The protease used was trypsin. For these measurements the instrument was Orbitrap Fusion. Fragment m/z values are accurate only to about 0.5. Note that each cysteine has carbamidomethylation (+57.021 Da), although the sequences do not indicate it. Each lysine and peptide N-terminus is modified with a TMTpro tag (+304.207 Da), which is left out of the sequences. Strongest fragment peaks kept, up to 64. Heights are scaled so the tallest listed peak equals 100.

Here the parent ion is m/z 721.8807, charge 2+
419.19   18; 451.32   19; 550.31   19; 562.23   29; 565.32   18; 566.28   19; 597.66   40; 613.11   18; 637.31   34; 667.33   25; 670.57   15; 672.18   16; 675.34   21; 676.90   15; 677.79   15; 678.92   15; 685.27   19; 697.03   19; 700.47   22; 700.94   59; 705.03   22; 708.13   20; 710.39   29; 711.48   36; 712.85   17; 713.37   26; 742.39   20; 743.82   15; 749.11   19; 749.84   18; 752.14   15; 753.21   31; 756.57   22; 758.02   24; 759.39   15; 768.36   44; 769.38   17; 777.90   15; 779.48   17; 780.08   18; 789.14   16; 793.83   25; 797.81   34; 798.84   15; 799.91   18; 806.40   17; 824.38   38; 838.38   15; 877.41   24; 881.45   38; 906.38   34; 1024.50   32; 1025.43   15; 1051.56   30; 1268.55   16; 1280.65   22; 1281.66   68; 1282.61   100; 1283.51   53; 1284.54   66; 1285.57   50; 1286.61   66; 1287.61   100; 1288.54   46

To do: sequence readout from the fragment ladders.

In neutral form, the 2+ precursor at m/z 721.8807 has a mass of 1441.747 Da.

y series (read from the C-terminus; start 19.018, water plus a proton):
y 562.23: +543.21 = an unassigned stretch
y 675.34: +113.11 = L/I
y 806.40: +131.06 = M
y 877.41: +71.01 = A
y 1024.50: +147.09 = F
Intact peptide (MH+) less the final y ion: 418.25 = N with the terminal +304.21

b ladder, starting at 1.007 for a proton, read from the N-terminus:
b1 419.19: +418.18 = N with the terminal +304.21
b2 566.28: +147.09 = F
b3 637.31: +71.03 = A
b4 768.36: +131.05 = M
b5 881.45: +113.09 = L/I
b7 1051.56: +170.11 = a gap that fits A + V, or G + L/I (order open)
b9 1268.55: +216.99 = a gap that fits C(+57.02) + G (order open)
Step from the final b ion to the whole peptide (MH+ - H2O): 156.19 = R

So far the sequence reads NFAML[gap 170.11][gap 216.99]R, with masses in place of the unread parts. Read L as L or I.

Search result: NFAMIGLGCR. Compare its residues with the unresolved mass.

GL weighs 170.106, for the gap of 170.11.
GC(+57.02) weighs 217.052, for the gap of 216.99.
Peptide mass: 1441.749 Da (calculated).

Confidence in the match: 99%
Marked peaks: b1 = 419.19 | y5 = 562.23 | b2 = 566.28 | b3 = 637.31 | y6 = 675.34 | precursor-H2O^2 = 712.85 | b4 = 768.36 | b4 iso1 = 769.38 | y7 = 806.40 | y8 = 877.41 | b5 = 881.45 | y9 = 1024.50 | y9 iso1 = 1025.43 | b7 = 1051.56 | b9 = 1268.55